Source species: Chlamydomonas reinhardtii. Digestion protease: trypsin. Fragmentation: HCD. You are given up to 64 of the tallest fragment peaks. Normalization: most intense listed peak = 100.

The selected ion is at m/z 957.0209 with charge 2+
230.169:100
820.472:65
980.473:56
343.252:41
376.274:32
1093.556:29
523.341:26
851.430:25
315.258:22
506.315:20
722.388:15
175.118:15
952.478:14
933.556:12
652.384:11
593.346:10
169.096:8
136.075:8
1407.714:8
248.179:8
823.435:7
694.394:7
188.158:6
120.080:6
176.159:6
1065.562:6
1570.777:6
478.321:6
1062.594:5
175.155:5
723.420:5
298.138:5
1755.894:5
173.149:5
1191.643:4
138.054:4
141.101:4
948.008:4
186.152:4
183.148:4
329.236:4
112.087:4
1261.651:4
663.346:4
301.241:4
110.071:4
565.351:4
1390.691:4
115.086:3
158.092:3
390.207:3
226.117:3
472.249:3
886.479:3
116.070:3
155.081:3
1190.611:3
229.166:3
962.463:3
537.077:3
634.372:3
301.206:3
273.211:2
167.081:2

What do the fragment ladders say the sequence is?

Precursor record: m/z 957.0209 | charge 2+ | neutral mass 1912.027 Da.

The y ions, taken from the C-terminus, build up from water plus a proton (19.018):
y1 376.274: +357.256 = K(+229.16)
y2 523.341: +147.067 = F
y3 652.384: +129.043 = E
y4 723.420: +71.036 = A
y5 820.472: +97.052 = P
y6 933.556: +113.084 = L/I
y7 1062.594: +129.038 = E
y8 1191.643: +129.049 = E
y10 1407.714: +216.071 = maybe D + T, or E + S; order not shown
y11 1570.777: +163.063 = Y
Delta mass, final y ion to intact peptide (MH+): 342.26 = L/I with the terminal +229.16

The b ions, taken from the N-terminus, build up from a proton (1.007):
b1 343.252: +342.245 = L/I with the terminal +229.16
b2 506.315: +163.063 = Y
b3 593.346: +87.031 = S
b4 722.388: +129.042 = E
b5 851.430: +129.042 = E
b6 980.473: +129.043 = E
b7 1093.556: +113.083 = L/I
b8 1190.611: +97.055 = P
b9 1261.651: +71.040 = A
b10 1390.691: +129.040 = E
Spacing between the final b ion and MH+ minus water: 504.33 = maybe F + K(+229.16); order not shown

[TMT6plex]-LYSEEELPAEFK[TMT6plex], calculated mass 1912.024 Da, is the peptide that was matched. Caveat: nothing in these steps tells L from I.

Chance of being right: 0.99
Peak labels: 120.080 (immonium F) | 136.075 (immonium Y) | 141.101 (int(PA-CO)) | 169.096 (int(PA)) | 230.169 (intact tag) | 298.138 (int(PAE)) | 315.258 (a1) | 343.252 (b1) | 376.274 (y1) | 478.321 (a2) | 506.315 (b2) | 523.341 (y2) | 565.351 (a3) | 593.346 (b3) | 634.372 (y3-H2O) | 652.384 (y3) | 694.394 (a4) | 722.388 (b4) | 723.420 (y4) | 820.472 (y5) | 823.435 (a5) | 851.430 (b5) | 933.556 (y6) | 948.008 (prec-H2O^2) | 952.478 (a6) | 962.463 (b6-H2O) | 980.473 (b6) | 1062.594 (y7) | 1065.562 (a7) | 1093.556 (b7) | 1190.611 (b8) | 1191.643 (y8) | 1261.651 (b9) | 1390.691 (b10) | 1407.714 (y10) | 1570.777 (y11)